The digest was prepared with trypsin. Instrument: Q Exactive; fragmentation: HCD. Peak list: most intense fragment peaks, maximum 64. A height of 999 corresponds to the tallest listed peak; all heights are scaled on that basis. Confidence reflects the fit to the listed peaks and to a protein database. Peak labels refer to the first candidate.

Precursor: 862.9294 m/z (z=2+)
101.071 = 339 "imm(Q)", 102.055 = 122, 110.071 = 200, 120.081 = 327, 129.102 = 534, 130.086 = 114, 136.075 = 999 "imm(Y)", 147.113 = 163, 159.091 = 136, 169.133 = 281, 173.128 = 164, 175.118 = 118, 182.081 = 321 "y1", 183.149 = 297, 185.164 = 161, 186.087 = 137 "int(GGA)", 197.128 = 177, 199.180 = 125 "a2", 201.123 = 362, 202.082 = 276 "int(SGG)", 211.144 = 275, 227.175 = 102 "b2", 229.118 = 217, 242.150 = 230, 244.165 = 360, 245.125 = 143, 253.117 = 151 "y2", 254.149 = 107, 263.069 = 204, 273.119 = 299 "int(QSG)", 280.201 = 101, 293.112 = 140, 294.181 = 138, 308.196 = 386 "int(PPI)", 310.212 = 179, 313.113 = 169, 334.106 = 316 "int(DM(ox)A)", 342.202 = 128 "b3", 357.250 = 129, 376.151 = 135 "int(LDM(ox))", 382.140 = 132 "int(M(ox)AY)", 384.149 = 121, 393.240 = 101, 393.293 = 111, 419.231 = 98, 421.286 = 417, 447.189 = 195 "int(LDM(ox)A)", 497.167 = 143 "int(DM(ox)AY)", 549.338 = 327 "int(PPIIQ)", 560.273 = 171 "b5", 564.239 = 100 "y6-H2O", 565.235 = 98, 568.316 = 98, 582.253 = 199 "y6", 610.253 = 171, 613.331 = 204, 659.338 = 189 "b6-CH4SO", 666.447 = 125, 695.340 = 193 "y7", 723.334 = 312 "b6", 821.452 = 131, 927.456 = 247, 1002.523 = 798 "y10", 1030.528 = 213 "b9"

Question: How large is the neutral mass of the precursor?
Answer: That works out to 1723.844 Da: (m/z − 1.00728) × 2.

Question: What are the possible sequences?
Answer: LLDM(ox)AYPPIIQSGGAY (99%)

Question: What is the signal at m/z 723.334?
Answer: At m/z 723.334 the ion is b6, which denotes the first 6 residues (LLDMAY), charge 1+.

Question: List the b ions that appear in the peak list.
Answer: b2, b3, b5, b6 and b9.